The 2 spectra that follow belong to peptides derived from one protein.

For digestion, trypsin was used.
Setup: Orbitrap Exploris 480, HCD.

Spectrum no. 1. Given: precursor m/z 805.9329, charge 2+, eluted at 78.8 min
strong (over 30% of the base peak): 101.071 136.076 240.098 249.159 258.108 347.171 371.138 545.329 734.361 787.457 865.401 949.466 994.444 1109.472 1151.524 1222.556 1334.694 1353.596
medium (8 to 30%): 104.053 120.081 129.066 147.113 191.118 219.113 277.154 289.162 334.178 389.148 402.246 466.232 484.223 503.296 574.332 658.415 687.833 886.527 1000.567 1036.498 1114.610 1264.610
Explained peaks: [(147.113, "y_1 +K"), (545.329, "y_5"), (658.415, "y_6 +I"), (787.457, "y_7 +E"), (886.527, "y_8 +V"), (1000.567, "y_9 +N"), (1114.610, "y_10 +N"), (1334.694, "y_12 +GY"), (277.154, "b_2 +IY"), (334.178, "b_3 +G"), (249.159, "a_2"), (136.076, "imm Y")]
Peptide call: IYGYNNVEIPSTLK
Est. probability: 90%
Competing matches: none
Apparently also in the isolation window: EQMLDEMC[+57.0215]ATLGGR (2+, m/z 805.85): b_2 258.108, y_3 289.162, b_3 389.148, y_4 402.246, y_5 503.296, y_6 574.332, y_7 734.361, y_8 865.401, y_9 994.444, y_10 1109.472, y_11 1222.556, y_12 1353.596

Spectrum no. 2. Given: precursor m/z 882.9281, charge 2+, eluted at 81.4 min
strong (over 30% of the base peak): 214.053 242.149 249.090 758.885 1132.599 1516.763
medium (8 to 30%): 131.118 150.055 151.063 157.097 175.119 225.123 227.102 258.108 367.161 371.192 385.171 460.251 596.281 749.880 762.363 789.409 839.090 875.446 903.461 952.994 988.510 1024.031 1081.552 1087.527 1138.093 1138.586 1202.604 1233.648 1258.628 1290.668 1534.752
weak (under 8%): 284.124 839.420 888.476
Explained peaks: [(175.119, "y_1 +R"), (460.251, "y_4 +GVE"), (789.409, "y_7 +TLD"), (888.476, "y_8 +V"), (1132.599, "y_10 +PF"), (1233.648, "y_11 +T"), (1290.668, "y_12 +G"), (1516.763, "y_14 +PE"), (758.885, "y_14^2+"), (249.090, "b_2 +TM[+15.9949]"), (749.880, "y_14-H2O^2+"), (157.097, "internal GV"), (227.102, "internal PE"), (284.124, "internal PEG"), (385.171, "internal PEGT")]
Peptide call: TM[+15.9949]PEGTPFVTLDGVER
Est. probability: 99%
Competing matches: none
Apparently also in the isolation window: IQELDAAVTGLSTDKEVLTAENEAK (3+, m/z 882.45): b_2 242.149, b_3 371.192, y_7 762.363, y_8 875.446, y_14 1534.752

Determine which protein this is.
Phenylalanine--tRNA ligase beta subunit (pheT, A0A6N2S8Z9, Bacteroides intestinalis).

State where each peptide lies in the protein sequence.
TMPEGTPFVTLDGVER (293-308), IYGYNNVEIPSTLK (481-494).

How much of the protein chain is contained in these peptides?
Residues covered: 30; residues in the protein: 820; coverage: 4%.